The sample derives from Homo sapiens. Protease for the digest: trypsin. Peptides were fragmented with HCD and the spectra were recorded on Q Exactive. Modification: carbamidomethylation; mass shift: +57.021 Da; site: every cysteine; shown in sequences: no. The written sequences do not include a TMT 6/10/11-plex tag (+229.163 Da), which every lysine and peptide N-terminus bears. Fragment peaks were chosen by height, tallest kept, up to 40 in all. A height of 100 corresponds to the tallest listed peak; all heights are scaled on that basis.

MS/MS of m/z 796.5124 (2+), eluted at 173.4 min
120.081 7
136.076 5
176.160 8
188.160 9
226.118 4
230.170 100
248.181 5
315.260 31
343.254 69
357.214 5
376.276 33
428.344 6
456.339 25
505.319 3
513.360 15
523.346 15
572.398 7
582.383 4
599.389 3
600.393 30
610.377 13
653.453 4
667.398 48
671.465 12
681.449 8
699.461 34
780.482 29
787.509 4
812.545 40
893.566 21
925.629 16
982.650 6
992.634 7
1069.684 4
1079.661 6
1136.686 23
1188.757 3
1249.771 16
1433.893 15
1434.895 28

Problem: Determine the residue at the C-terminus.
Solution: Lysine (K)

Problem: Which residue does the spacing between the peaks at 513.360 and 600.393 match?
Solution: Taking the difference yields 87.033, in agreement with serine (S), residue mass 87.032.

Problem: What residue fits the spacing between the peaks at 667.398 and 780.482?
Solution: That is a gap of 113.084, so it matches leucine or isoleucine (L/I) (residue mass 113.084).

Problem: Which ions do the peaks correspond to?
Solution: 230.170 (cleaved tag), 343.254 (b1), 667.398 (y4), 812.545 (b6), 699.461 (b5), 376.276 (y1), 315.260 (a1), 600.393 (b4), 780.482 (y5), 456.339 (b2), 1136.686 (y9), 893.566 (y6), 1249.771 (y10), 925.629 (b7), 513.360 (b3), 523.346 (y2), 610.377 (y3), 671.465 (a5), 681.449 (b5-H2O), 120.081 (imm(F)), 572.398 (a4), 992.634 (y7), 428.344 (a2), 982.650 (b8), 1079.661 (y8), 357.214 (IGSV internal), 582.383 (b4-H2O), 787.509 (precursor-H2O++), 1069.684 (b9)

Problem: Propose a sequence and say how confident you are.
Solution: LIGSVLIGSFK
Certainty: secure, 99%

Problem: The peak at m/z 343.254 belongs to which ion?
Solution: That's b1 at m/z 343.254, in other words the first residue (L), charge 1+.